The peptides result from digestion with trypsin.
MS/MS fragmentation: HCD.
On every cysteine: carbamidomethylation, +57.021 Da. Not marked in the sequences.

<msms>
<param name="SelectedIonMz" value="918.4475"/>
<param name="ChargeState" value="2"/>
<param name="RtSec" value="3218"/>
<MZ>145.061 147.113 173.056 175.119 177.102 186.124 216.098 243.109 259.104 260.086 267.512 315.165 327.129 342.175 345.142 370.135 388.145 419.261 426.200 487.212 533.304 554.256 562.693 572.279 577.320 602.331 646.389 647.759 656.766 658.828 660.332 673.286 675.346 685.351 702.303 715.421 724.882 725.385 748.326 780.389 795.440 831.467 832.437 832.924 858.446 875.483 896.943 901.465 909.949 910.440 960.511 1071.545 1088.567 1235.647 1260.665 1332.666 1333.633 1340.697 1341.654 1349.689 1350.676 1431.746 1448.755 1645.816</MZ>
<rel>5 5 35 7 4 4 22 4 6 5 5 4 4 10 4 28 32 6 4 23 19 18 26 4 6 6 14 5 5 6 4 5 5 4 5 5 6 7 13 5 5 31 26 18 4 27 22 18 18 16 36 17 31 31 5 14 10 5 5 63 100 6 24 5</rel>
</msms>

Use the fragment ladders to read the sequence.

From precursor m/z 918.4475 and charge 2+, the neutral mass comes to 1834.880 Da.

Stepping through the y ions from the C-terminus, beginning from water plus a proton (19.018):
y1 147.113: +128.095 = K
y(n) 419.261: +272.148 = a stretch that the mass alone does not identify
y(n) 533.304: +114.043 = N
y(n) 646.389: +113.085 = L/I
y(n) 831.467: +185.078 = a gap, perhaps A + N, or G + Q
y(n) 960.511: +129.044 = E
y(n) 1088.567: +128.056 = Q
y(n) 1235.647: +147.080 = F
y(n) 1349.689: +114.042 = N
y(n) 1448.755: +99.066 = V
Delta mass, final y ion to intact peptide (MH+): 387.13 = a stretch that the mass alone does not identify

b series, N-terminal end first, starting from the mass of a proton (1.007):
b(n) 173.056: +172.049 = a gap, perhaps D + G
b(n) 260.086: +87.030 = S
b(n) 388.145: +128.059 = Q
b(n) 487.212: +99.067 = V
b(n) 748.326: +261.114 = a gap, perhaps F + N

Combined: [172.049]SQVNFQE[185.078]LN[272.148]K. These steps give only the mass of each gap. Each L may be isoleucine.

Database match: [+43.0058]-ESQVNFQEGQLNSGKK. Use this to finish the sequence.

172.049 = [+43.0058]-E (calculated 172.048)
185.078 = GQ (calculated 185.080)
272.148 = SGK (calculated 272.148)
The peptide's calculated mass is 1834.881 Da.

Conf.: 99%
Labelled peaks: {"y1": 147.113, "y4": 419.261, "y5": 533.304, "y6": 646.389, "y8": 831.467, "y9": 960.511, "y10": 1088.567, "y11": 1235.647, "y12": 1349.689, "y12++": 675.346, "y13": 1448.755, "y13++": 724.882, "b1": 173.056, "b2": 260.086, "b3": 388.145, "b4": 487.212, "b6": 748.326, "y10-NH3": 1071.545, "y12-NH3": 1332.666, "y14-NH3++": 780.389, "y15-H2O": 1645.816, "b3-H2O": 370.135, "a1": 145.061, "internal-GK": 186.124, "internal-SQ": 216.098, "internal-NSG": 259.104, "internal-SQV": 315.165, "internal-QVN": 342.175, "y13++ isotope": 725.385}